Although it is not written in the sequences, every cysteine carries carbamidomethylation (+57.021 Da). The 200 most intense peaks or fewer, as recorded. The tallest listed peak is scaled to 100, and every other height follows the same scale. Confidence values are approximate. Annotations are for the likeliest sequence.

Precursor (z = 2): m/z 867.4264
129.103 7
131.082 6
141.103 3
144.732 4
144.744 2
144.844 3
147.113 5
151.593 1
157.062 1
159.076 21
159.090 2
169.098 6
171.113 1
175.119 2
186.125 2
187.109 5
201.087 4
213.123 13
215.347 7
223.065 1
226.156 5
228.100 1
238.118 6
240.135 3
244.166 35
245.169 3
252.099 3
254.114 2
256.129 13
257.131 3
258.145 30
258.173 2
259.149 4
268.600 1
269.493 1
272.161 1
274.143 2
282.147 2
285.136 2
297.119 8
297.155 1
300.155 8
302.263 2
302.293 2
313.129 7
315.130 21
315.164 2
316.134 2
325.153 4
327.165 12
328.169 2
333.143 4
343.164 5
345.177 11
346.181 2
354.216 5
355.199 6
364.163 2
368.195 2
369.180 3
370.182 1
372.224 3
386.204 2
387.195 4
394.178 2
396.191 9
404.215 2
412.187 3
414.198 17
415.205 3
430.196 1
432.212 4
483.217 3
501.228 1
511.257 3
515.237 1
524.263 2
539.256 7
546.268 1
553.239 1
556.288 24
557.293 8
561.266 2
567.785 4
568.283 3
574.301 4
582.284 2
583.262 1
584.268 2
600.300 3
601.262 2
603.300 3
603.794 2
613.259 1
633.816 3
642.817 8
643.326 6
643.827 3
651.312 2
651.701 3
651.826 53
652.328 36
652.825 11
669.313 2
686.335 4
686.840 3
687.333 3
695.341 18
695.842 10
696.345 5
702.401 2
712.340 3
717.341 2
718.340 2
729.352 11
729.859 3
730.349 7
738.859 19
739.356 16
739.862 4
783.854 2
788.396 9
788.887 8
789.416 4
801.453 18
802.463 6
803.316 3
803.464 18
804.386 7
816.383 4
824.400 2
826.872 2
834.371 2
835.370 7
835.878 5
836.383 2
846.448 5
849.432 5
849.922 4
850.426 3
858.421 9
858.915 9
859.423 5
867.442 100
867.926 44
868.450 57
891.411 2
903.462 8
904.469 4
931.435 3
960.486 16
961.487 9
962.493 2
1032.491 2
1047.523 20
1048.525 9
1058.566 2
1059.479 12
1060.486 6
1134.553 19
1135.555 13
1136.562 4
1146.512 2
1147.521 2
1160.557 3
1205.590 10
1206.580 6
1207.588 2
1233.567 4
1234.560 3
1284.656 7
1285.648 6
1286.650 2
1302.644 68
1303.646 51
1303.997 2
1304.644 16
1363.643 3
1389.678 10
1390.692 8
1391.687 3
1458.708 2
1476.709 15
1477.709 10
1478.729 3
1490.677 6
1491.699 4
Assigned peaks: 147.113 (y1 +K) | 244.166 (y2 +P) | 372.224 (y3 +Q) | 574.301 (y4 +W[Oxidation]) | 846.448 (y7 +GSK) | 903.462 (y8 +G) | 960.486 (y9 +G) | 1047.523 (y10 +S) | 524.263 (y10^2) | 1134.553 (y11 +S) | 567.785 (y11^2) | 1205.590 (y12 +A) | 603.300 (y12^2) | 1302.644 (y13 +P) | 651.826 (y13^2) | 1389.678 (y14 +S) | 695.341 (y14^2) | 1476.709 (y15 +S) | 738.859 (y15^2) | 788.396 (y16^2 +V) | 159.076 (b2 +SA) | 258.145 (b3 +V) | 345.177 (b4 +S) | 432.212 (b5 +S) | 600.300 (b7 +PA) | 1160.557 (b14) | 1490.677 (b16 +W[Oxidation]Q) | 129.103 (y1-H2O) | 226.156 (y2-H2O) | 354.216 (y3-H2O) | 355.199 (y3-NH3) | 556.288 (y4-H2O) | 642.817 (y13-H2O^2) | 686.335 (y14-H2O^2) | 1458.708 (y15-H2O) | 240.135 (b3-H2O) | 327.165 (b4-H2O) | 414.198 (b5-H2O) | 511.257 (b6-H2O) | 582.284 (b7-H2O) | 131.082 (a2) | 404.215 (a5) | 858.421 (precursor-H2O^2) | 141.103 (PA-CO internal) | 169.098 (PA internal) | 171.113 (AV internal) | 187.109 (VS internal) | 238.118 (SPA-H2O internal) | 256.129 (SPA internal) | 343.164 (SSPA internal) | 546.268 (SKW[Oxidation]Q internal) | 159.090 (Imm-W) | 245.169 (y2 iso1) | 257.131 (SPA internal iso1) | 259.149 (b3 iso1) | 328.169 (b4-H2O iso1) | 346.181 (b4 iso1) | 415.205 (b5-H2O iso1) | 557.293 (y4-H2O iso1) | 568.283 (y11^2 iso1) | 652.328 (y13^2 iso1) | 652.825 (y13^2 iso2) | 686.840 (y14-H2O^2 iso1) | 695.842 (y14^2 iso1) | 696.345 (y14^2 iso2) | 739.356 (y15^2 iso1) | 739.862 (y15^2 iso2) | 858.915 (precursor-H2O^2 iso1) | 859.423 (precursor-H2O^2 iso2) | 904.469 (y8 iso1) | 961.487 (y9 iso1) | 962.493 (y9 iso2) | 1048.525 (y10 iso1) | 1135.555 (y11 iso1) | 1136.562 (y11 iso2) | 1303.646 (y13 iso1) | 1304.644 (y13 iso2) | 1390.692 (y14 iso1) | 1391.687 (y14 iso2) | 1477.709 (y15 iso1)
Rank 1: SAVSSPASSGGGSKW[Oxidation]QPK (good, 90%)
Modifications: oxidation on W15; Molecular formula: C73H116N22O27; Calculated monoisotopic mass: 1732.8380 Da; Error: +0.1 ppm; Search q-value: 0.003; From protein: Uncharacterized protein (Esi_0048_0112, D7G2R1); Position in protein: 83-100; Residues the ladder does not order: S1-A2, G12-K14

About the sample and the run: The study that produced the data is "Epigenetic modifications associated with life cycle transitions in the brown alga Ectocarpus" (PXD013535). Organism(s): Ectocarpus siliculosus. Conditions of this sample: strain: Ec32; material: histones from isolated nuclei; extract: acid-extracted histones, SDS-PAGE gel band, protease digest. Digestion protease: trypsin. Precursors were fragmented using HCD; instrument: Q Exactive HF-X.